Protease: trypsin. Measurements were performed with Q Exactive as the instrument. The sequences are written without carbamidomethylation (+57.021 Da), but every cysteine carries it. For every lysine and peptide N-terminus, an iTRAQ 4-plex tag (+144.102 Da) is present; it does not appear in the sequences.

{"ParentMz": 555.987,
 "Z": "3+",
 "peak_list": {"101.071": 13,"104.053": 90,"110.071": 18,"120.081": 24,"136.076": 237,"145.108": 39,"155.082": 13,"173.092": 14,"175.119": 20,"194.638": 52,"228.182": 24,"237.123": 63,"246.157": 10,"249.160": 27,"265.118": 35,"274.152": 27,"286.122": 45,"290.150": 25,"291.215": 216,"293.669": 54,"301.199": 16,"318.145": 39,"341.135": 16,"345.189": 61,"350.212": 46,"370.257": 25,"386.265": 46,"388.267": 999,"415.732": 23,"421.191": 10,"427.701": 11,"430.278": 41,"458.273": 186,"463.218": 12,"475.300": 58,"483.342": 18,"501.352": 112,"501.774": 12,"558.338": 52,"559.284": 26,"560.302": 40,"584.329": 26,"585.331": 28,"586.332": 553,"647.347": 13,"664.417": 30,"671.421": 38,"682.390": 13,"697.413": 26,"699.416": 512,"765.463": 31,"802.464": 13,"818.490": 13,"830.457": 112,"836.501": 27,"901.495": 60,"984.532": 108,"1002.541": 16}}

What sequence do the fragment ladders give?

With a charge of 3+, the precursor at m/z 555.987 amounts to 1664.939 Da as a neutral molecule.

y ions, from the C-terminus, starting at water plus a proton (19.018):
y1 291.215: +272.197 = K(+144.10)
y2 388.267: +97.052 = P
y3 501.352: +113.085 = L/I
y4 664.417: +163.065 = Y
y5 765.463: +101.046 = T
y6 836.501: +71.038 = A
Last y ion to whole peptide (MH+): 829.45 = a gap of unknown composition

The b ladder begins at 1.007 (a proton) and is read from the N-terminus:
b1 274.152: +273.145 = E with the terminal +144.10
b2 345.189: +71.037 = A
b3 458.273: +113.084 = L/I
b4 586.332: +128.059 = Q
b5 699.416: +113.084 = L/I
b6 830.457: +131.041 = M
b7 901.495: +71.038 = A
b8 1002.541: +101.046 = T

The match is the peptide EALQLMATYLPK. Its calculated mass is 1664.941 Da. Telling L from I takes more than these masses.

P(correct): 99%
Identified fragments: {"291.215": "y1", "388.267": "y2", "194.638": "y2²⁺", "501.352": "y3", "664.417": "y4", "765.463": "y5", "836.501": "y6", "274.152": "b1", "345.189": "b2", "458.273": "b3", "586.332": "b4", "699.416": "b5", "830.457": "b6", "901.495": "b7", "1002.541": "b8", "370.257": "y2-H2O", "483.342": "y3-H2O", "818.490": "y6-H2O", "682.390": "b5-NH3", "984.532": "b8-H2O", "246.157": "a1", "430.278": "a3", "558.338": "a4", "671.421": "a5", "802.464": "a6", "155.082": "internal AT-H2O", "173.092": "internal AT", "237.123": "internal TY-CO", "265.118": "internal TY", "101.071": "imm Q", "104.053": "imm M", "136.076": "imm Y", "145.108": "cleaved tag"}